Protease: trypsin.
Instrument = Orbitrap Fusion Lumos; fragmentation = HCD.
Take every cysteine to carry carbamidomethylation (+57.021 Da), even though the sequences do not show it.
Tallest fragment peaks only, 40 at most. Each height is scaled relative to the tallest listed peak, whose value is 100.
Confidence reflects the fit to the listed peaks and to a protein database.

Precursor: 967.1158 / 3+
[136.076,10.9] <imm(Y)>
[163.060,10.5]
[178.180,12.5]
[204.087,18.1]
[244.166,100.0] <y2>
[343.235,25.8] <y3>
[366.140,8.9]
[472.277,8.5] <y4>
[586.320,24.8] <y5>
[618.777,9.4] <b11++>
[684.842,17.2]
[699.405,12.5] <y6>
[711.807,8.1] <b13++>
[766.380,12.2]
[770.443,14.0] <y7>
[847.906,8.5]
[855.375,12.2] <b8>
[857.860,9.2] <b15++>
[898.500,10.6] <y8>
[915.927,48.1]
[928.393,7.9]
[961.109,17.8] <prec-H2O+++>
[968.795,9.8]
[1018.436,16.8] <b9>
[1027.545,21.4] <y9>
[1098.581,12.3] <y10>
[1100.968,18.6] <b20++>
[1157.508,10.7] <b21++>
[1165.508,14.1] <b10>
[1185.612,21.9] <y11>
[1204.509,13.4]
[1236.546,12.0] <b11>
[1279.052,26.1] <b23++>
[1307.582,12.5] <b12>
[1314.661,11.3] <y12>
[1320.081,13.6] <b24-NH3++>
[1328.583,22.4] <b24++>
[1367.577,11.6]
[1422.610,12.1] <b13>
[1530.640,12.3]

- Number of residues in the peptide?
  Residue count: 26.

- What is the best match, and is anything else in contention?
  HFANANAEYFAADYESAEQALNEVPK
How sure: secure

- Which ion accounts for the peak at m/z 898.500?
  That peak, m/z 898.500, is y8: the last 8 residues (QALNEVPK), charge 1+.

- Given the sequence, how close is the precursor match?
  Error +5.5 ppm vs. calculated m/z 967.1105.

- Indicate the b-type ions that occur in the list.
  b8, b9, b10, b11, b12, b13, b15, b20, b21, b23 and b24.